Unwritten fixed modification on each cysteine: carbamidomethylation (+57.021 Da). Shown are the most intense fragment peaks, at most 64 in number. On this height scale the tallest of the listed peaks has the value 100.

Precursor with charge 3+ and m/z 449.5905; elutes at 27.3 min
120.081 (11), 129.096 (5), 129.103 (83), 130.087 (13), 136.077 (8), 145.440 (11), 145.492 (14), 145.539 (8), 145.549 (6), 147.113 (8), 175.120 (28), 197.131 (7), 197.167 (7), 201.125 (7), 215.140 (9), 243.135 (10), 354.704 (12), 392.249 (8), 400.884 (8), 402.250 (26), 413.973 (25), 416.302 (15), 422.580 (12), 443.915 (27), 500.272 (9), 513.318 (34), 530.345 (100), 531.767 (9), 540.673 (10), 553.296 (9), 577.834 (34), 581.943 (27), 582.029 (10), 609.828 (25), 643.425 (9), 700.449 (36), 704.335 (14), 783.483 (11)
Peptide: KLEEM[+15.9949]GLNLRK 99%
Mods: oxidation on M5 | Calculated monoisotopic mass: 1345.7388 Da | Bond coverage: 8 of 10 | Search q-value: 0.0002 | Protein match: Rab11 family-interacting protein 1 (RAB11FIP1, Q6WKZ4) | Taxon: Homo sapiens
Marked peaks: 129.103 (y1-H2O); 130.087 (y1-NH3); 147.113 (y1); 215.140 (int. LE-CO); 243.135 (int. LE); 416.302 (y3); 443.915 (parent-NH3³⁺); 500.272 (b4); 513.318 (y4-NH3); 530.345 (y4); 553.296 (y9²⁺); 577.834 (y10-CH4SO²⁺); 609.828 (y10²⁺); 643.425 (y5); 700.449 (y6); 704.335 (b6); 783.483 (y7-CH4SO)

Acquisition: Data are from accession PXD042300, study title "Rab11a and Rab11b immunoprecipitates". Sample from Homo sapiens. Recorded for this sample: strain: HEK293T; material: cell lysate immunoprecipitate; genotype: transient overexpression of 3xFLAG-RAB11B; treatment: pull-down bait: FLAG-RAB11B; extract: anti-FLAG M2 immunoprecipitate, SDS-PAGE in-gel trypsin digest. Digestion: trypsin. The instrument was Q Exactive HF, and the fragmentation method was HCD.